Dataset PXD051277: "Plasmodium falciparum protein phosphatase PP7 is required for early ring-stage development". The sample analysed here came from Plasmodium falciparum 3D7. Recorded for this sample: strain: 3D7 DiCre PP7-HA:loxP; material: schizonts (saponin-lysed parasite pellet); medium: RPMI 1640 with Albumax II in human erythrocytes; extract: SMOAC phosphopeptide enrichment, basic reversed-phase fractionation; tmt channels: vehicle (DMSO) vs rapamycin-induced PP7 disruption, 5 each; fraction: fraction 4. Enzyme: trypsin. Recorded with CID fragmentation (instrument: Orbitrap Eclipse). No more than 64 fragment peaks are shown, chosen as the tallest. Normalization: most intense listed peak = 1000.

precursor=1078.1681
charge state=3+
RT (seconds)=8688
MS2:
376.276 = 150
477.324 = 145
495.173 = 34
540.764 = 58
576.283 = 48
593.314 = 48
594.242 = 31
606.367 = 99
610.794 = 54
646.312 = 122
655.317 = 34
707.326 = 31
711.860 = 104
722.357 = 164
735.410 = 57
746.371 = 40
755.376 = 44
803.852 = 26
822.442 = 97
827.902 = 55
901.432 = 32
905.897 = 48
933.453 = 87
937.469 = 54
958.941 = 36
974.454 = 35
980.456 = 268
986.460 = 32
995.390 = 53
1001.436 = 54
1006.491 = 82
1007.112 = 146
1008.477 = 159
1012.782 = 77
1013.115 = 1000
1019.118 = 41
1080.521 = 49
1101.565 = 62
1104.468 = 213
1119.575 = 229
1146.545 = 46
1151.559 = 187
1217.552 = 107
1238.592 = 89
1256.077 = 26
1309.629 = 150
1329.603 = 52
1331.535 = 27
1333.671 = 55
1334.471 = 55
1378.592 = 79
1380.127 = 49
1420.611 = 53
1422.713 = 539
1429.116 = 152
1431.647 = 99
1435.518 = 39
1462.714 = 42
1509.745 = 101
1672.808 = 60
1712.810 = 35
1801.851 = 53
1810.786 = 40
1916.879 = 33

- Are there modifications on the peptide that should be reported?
  Yes. Modification(s): a TMT 6/10/11-plex tag on the N-terminus, phosphorylation on S18 and a TMT 6/10/11-plex tag on K24.

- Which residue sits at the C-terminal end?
  That is lysine (K).

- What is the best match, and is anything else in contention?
  [TMT6plex]-FTDEPNFASAISYEDVLS[Phospho]DSEETK[TMT6plex], probability 99%

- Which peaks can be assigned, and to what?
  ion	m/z
y1	376.276
y2	477.324
y3	606.367
y4	735.410
y5	822.442
y6	937.469
y7	1104.468
y8	1217.552
y10	1431.647
y13	1810.786
y13^2	905.897
y20^2	1256.077
b3	593.314
b4	722.357
b6	933.453
b7	1080.521
b8	1151.559
b9	1238.592
b10	1309.629
b11	1422.713
b12	1509.745
b13	1672.808
b14	1801.851
b15	1916.879
y7-98	1006.491
y8-98	1119.575
y10-98	1333.671
y10-18^2	707.326
y11-98	1462.714
y13-98	1712.810
internal SYED	495.173